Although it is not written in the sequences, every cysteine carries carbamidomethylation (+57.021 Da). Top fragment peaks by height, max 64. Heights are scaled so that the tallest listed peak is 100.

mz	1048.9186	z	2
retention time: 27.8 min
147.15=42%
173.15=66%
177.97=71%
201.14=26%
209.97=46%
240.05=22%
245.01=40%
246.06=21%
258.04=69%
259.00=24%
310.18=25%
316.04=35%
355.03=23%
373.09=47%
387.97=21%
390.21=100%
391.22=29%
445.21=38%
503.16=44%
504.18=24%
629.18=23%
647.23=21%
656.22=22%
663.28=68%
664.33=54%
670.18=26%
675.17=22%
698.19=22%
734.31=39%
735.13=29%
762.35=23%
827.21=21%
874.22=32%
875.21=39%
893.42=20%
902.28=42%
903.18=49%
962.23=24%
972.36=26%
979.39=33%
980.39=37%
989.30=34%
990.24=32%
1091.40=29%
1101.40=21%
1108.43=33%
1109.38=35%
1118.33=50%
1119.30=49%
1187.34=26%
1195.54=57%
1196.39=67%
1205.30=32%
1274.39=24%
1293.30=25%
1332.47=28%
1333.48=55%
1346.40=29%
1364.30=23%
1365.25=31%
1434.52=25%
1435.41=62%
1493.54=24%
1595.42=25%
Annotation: y1+ +K = 147.15, y3+ +NE = 390.21, y4+ +L = 503.16, y5+ +C = 663.28, y6+ +A = 734.31, y9+ +SSA = 979.39, y10+ +E = 1108.43, y11+ +S = 1195.54, y12+ +H = 1332.47, b2+ +SL = 201.14, b3+ +D = 316.04, b4+ +E = 445.21, b7+ +CCH = 902.28, b8+ +S = 989.30, b9+ +E = 1118.33, b10+ +S = 1205.30, b13+ +SAA = 1434.52, y10-NH3+ = 1091.40, b10-H2O+ = 1187.34, b11-H2O+ = 1274.39, a2+ = 173.15, y3+ 13C = 391.22
Peptide: SLDECCHSESSAACLNEK
Certainty: 99%
Molecular formula: C80H129N25O35S3; Precursor error: -0.9 ppm; Bonds covered: 13 of 17; Order taken from the database: S1-L2, S11-A12, N16-E17

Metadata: The proteins underwent trypsin digestion. MS2 fragmentation method: HCD. Low-resolution MS/MS; allow 0.5 m/z on fragment masses.